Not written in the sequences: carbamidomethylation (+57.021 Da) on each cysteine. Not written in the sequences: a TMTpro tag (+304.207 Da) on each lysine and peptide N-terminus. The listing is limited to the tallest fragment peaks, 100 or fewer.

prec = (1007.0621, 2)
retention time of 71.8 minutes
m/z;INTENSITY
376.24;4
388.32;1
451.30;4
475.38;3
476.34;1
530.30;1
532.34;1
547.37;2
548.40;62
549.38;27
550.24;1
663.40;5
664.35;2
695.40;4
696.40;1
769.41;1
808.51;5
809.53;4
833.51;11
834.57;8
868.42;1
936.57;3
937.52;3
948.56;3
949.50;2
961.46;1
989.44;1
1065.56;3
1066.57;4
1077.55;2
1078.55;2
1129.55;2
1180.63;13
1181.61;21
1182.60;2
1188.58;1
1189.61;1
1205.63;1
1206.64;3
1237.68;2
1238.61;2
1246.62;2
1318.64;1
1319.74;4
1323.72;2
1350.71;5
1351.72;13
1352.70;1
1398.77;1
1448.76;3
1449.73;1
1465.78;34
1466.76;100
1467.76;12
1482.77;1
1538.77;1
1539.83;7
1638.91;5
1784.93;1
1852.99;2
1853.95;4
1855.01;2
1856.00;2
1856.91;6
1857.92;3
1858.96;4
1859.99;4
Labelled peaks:
451.30 y1
548.40 y2
663.40 y3
833.51 y5
948.56 y6
376.24 b1
475.38 b2
532.34 b3
695.40 b4
808.51 b5
936.57 b6
1065.56 b7
1180.63 b8
1237.68 b9
1350.71 b10
1465.78 b11
1448.76 b11-NH3
476.34 b2 isotope
549.38 y2 isotope
664.35 y3 isotope
696.40 b4 isotope
949.50 y6 isotope
1449.73 b11-NH3 isotope
Match: AVGYLQEDGIDPK (0.99)
Modifications: only the fixed ones
Molecular formula: C78[13C]14H147N17[15N]4O28
Calculated mass: 2012.1076 Da
Matched intensity: 45%
Bonds covered: 12 of 12
Organism: Streptomyces formicae
Observed mass: 2012.110 Da

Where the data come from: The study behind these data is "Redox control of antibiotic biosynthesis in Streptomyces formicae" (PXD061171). Organism(s): Streptomyces formicae. Conditions of this sample: material: whole-cell biomass; medium: SFM agar; time: 5 days growth. Protease used: trypsin. Spectra from Orbitrap Eclipse, fragmentation method CID. Fragment tolerance: 0.5 m/z.